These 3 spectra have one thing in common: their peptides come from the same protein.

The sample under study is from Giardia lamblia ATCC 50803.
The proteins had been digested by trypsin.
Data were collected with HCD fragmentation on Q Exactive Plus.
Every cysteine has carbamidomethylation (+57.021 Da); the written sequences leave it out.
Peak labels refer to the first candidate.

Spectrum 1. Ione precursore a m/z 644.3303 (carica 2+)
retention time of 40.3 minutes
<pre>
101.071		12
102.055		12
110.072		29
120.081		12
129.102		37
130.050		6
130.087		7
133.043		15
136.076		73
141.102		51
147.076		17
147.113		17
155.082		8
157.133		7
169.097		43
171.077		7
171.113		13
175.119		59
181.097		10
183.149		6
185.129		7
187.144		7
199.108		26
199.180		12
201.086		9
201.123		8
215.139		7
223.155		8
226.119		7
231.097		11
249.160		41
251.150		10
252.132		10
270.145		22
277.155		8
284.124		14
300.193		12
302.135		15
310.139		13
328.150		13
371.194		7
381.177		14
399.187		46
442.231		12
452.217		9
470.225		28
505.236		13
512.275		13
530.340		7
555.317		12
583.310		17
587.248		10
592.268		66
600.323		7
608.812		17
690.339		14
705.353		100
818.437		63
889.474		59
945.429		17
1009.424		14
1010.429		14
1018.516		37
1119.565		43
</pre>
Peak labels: 175.119 [y1], 505.236 [y4], 592.268 [y5], 705.353 [y6], 818.437 [y7], 889.474 [y8], 1018.516 [y9], 1119.565 [y10], 608.812 [y11++], 169.097 [b2], 270.145 [b3], 399.187 [b4], 470.225 [b5], 583.310 [b6], 252.132 [b3-H2O], 381.177 [b4-H2O], 452.217 [b5-H2O], 141.102 [a2], 371.194 [a4], 442.231 [a5], 555.317 [a6], 157.133 [internal AI-CO], 171.113 [internal PT-CO], 181.097 [internal PT-H2O], 185.129 [internal AI], 199.108 [internal PT], 201.086 [internal EA], 201.123 [internal IS], 231.097 [internal TE], 284.124 [internal TEA-H2O], 302.135 [internal TEA], 310.139 [internal PTE-H2O], 328.150 [internal PTE], 512.275 [internal PTEAI], 102.055 [imm(E)]
Candidates: {"APTEAIISTNDR": "firm, 99%"}

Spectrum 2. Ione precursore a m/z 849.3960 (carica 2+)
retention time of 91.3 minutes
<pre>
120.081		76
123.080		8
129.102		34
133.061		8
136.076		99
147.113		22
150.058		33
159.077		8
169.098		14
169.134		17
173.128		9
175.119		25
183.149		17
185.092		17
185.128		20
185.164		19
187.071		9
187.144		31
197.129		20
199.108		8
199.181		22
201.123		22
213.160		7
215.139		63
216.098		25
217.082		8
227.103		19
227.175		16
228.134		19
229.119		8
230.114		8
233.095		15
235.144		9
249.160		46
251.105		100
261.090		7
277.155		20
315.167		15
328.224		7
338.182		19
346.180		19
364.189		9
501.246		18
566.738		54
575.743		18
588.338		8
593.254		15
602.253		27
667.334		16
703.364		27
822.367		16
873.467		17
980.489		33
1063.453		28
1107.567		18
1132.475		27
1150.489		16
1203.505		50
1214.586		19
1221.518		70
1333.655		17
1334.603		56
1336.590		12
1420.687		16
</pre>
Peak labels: 150.058 [y1], 251.105 [y2], 364.189 [y3], 201.123 [b2], 338.182 [b3], 501.246 [b4], 1063.453 [b9], 1150.489 [b10], 575.743 [b10++], 1221.518 [b11], 1334.603 [b12], 233.095 [y2-H2O], 346.180 [y3-H2O], 1132.475 [b10-H2O], 566.738 [b10-H2O++], 1203.505 [b11-H2O], 602.253 [b11-H2O++], 173.128 [a2], 159.077 [internal AS], 185.128 [internal AL], 187.071 [internal DA], 187.144 [internal LT-CO], 197.129 [internal LT-H2O], 199.181 [internal LL-CO], 215.139 [internal LT], 227.175 [internal LL], 230.114 [internal ASA], 328.224 [internal LLT], 120.081 [imm(F)], 136.076 [imm(Y)]
Candidates: {"LSHYFNDDASALLTM": "firm, 99%"}

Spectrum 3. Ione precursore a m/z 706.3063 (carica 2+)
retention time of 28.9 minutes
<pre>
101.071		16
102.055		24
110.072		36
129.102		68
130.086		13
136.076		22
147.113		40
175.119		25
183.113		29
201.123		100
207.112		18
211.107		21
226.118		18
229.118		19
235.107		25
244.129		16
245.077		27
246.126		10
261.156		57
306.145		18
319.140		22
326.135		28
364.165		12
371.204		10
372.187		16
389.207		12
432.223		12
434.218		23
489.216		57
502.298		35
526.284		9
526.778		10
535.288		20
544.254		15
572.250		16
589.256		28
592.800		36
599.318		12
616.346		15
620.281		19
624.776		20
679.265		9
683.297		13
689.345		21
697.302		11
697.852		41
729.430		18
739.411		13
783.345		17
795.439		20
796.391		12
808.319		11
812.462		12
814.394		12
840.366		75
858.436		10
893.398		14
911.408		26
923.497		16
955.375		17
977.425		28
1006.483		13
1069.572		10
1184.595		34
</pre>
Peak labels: 175.119 [y1], 434.218 [y3], 620.281 [y5], 783.345 [y6], 840.366 [y7], 977.425 [y8], 489.216 [y8++], 589.256 [y10++], 624.776 [y11++], 235.107 [b2], 306.145 [b3], 572.250 [b5], 207.112 [a2], 544.254 [a5], 697.302 [p-H2O++], 102.055 [imm(E)], 110.072 [imm(H)], 136.076 [imm(Y)]
Candidates: {"YAAEHGYADCVR": "firm, 99%"}

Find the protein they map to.
Kinase, NEK (GL50803_0015409, A8BH19, Giardia intestinalis).

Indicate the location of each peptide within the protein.
LSHYFNDDASALLTM (84-98), YAAEHGYADCVR (358-369), APTEAIISTNDR (438-449).

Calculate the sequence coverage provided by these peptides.
8%, that is 39 of 515 residues.